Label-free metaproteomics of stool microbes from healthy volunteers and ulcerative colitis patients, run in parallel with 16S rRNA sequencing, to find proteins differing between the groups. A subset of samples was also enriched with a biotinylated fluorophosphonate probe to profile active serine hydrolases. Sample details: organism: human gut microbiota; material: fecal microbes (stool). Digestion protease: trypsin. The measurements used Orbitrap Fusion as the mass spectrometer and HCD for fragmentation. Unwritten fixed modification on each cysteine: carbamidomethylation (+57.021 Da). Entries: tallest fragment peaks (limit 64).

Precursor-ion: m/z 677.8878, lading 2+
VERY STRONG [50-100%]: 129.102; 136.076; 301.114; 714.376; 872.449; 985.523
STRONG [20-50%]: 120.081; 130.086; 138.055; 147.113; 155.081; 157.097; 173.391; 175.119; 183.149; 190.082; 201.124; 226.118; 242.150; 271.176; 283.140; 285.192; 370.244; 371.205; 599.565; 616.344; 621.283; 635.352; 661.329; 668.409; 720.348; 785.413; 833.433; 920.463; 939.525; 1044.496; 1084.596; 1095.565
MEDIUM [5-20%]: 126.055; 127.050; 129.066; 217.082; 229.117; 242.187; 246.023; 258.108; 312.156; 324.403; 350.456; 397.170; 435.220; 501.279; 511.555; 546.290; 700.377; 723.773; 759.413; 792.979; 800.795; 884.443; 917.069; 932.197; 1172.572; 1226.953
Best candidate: [Carbamyl]-KVVISAPAGNDLK (50%); K[Carbamyl]VVISAPAGNDLK (30%); something unlisted (20%)
Too few site-determining ions to place the modification firmly.
Ions assigned (first sequence): 147.11 is y1+, 546.29 is y5+, 714.38 is y7+, 785.41 is y8+, 872.45 is y9+, 985.52 is y10+, 1084.60 is y11+, 271.18 is b2+, 370.24 is b3+, 1095.57 is b11+, 129.10 is y1-H2O+, 130.09 is y1-NH3+, 242.19 is y2-H2O+, 226.12 is internal PAG